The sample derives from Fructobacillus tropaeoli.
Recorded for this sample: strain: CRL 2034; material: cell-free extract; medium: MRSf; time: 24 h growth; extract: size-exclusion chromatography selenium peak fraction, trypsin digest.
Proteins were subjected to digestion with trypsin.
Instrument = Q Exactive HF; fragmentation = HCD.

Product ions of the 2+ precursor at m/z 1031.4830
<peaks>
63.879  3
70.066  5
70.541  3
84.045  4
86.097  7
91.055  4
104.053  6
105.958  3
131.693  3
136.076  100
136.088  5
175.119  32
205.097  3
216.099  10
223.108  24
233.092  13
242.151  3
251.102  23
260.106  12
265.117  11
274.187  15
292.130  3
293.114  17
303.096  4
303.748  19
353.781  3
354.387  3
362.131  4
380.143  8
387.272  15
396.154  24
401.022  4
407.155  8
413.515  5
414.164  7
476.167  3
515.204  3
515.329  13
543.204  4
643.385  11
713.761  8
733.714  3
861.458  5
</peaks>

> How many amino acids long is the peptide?
17 amino acid residues.

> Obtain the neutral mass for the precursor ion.
That works out to 2060.951 Da: (m/z − 1.00728) × 2.

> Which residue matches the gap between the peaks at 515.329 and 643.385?
The separation is 128.056, consistent with glutamine (Q) at residue mass 128.059.

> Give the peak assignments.
m/z 84.045: Imm-E-H2O
m/z 86.097: Imm-L/I
m/z 104.053: Imm-M
m/z 136.076: Imm-Y
m/z 175.119: y1
m/z 216.099: int NT
m/z 223.108: a2
m/z 233.092: b2-H2O
m/z 242.151: int QL
m/z 251.102: b2
m/z 260.106: int MQ
m/z 265.117: int YE-CO
m/z 274.187: y2
m/z 293.114: int YE
m/z 362.131: int SYE-H2O
m/z 380.143: int SYE
m/z 387.272: y3
m/z 396.154: b3-H2O
m/z 407.155: int YEN
m/z 414.164: b3
m/z 515.329: y4
m/z 543.204: b4
m/z 643.385: y5
m/z 861.458: y7

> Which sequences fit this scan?
YSYENTNSIESMQQLVR, very high

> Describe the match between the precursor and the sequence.
By calculation the m/z is 1031.4809, which means an error of +2.0 ppm.